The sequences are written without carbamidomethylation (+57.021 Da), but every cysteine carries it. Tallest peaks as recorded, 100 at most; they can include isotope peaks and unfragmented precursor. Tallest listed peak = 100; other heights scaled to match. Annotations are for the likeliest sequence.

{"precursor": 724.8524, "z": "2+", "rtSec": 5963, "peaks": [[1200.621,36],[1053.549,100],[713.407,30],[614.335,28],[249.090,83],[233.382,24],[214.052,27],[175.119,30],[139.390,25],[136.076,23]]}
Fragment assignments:
- 175.119: y1
- 614.335: y5
- 713.407: y6
- 1053.549: y10
- 1200.621: y11
- 249.090: b2
Rank 1: TM(+15.99)FPAGDVPGWVR
P(correct): 90%
Formula: C66H97N17O18S | Intensity explained: 76% | Cleavages seen: 5 of 12 | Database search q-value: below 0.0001 | Species: Chlamydomonas reinhardtii | Precursor neutral mass: 1447.690 Da | Order not fixed by the main ion series: T1-M2, P4-D7, P9-V12

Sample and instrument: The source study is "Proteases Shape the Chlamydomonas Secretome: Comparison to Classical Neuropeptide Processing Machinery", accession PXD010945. Sampled organism(s): Chlamydomonas reinhardtii. Sample conditions: material: soluble secretome of mating gametes; extract: SDS-PAGE gel slice, tryptic digest. Proteolysis: trypsin. The instrument used was Orbitrap Fusion.